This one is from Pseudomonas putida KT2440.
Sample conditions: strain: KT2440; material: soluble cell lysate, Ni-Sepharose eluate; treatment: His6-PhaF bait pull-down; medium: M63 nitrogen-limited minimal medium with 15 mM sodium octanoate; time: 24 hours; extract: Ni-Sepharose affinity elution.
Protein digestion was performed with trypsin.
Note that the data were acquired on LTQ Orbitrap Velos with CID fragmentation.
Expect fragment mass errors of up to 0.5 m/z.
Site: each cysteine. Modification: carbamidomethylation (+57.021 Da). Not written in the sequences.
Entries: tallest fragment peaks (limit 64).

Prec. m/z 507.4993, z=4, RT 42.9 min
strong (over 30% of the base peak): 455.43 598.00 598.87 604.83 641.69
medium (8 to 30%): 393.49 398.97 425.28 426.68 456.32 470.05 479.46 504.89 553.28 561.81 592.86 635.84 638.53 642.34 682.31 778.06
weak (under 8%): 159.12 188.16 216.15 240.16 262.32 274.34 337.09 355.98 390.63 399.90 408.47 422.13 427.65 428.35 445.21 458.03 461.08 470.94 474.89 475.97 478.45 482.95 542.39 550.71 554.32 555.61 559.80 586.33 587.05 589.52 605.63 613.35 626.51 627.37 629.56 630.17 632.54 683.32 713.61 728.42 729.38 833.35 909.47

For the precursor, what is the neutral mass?
Taking the proton mass 1.00728 off the m/z and then multiplying by 4 gives 2025.968 Da.

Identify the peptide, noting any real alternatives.
NTEKEGSSWVGGIEKYSR, secure

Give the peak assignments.
159.12 -> imm(W); 188.16 -> a2; 216.15 -> b2; 398.97 -> y10(3+); 425.28 -> y3; 426.68 -> y7(2+); 455.43 -> y8(2+); 504.89 -> y9(2+); 553.28 -> y4; 554.32 -> y4 13C; 559.80 -> b10(2+); 561.81 -> y15(3+); 598.00 -> y10(2+); 598.87 -> y16-H2O(3+); 604.83 -> y16(3+); 638.53 -> y17(3+); 641.69 -> y11(2+); 642.34 -> b6-NH3; 682.31 -> y5; 683.32 -> y5 13C; 778.06 -> y14(2+); 833.35 -> b8; 909.47 -> y8

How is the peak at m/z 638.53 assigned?
m/z 638.53, ion y17(3+), the last 17 residues (TEKEGSSWVGGIEKYSR), charge 3+.

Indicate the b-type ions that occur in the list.
b2, b8 and b10.